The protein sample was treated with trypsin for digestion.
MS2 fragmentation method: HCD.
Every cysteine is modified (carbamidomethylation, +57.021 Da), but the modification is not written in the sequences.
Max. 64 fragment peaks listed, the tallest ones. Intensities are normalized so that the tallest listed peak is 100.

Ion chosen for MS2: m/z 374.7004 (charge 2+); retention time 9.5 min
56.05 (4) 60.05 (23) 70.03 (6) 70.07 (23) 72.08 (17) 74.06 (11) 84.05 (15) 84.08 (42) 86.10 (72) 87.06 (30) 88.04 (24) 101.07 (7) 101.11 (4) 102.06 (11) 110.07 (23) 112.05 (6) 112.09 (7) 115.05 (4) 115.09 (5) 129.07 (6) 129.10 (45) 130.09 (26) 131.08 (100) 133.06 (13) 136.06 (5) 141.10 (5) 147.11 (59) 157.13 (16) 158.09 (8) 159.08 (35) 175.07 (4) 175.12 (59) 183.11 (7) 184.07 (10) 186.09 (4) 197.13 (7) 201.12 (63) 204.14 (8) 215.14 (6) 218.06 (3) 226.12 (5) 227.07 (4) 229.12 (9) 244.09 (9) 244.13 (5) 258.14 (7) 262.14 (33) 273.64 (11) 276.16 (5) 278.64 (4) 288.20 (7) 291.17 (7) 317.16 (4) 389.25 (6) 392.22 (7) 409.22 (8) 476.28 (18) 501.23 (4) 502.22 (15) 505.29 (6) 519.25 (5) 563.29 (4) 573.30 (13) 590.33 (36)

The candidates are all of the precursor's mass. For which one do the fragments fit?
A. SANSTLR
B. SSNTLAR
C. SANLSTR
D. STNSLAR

A: SANSTLR. Per candidate, the matched b and y ions number 6 for A, 2 for B, 4 for C and 1 for D.

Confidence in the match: high, 99%
Assignments:
a2	131.08
immonium L/I	86.10
y1	175.12
y5	590.33
b2	159.08
immonium N	87.06
a1	60.05
y4	476.28
y5-17	573.30
immonium T	74.06
y1-17	158.09
immonium R-17	112.09
y2	288.20
y3	389.25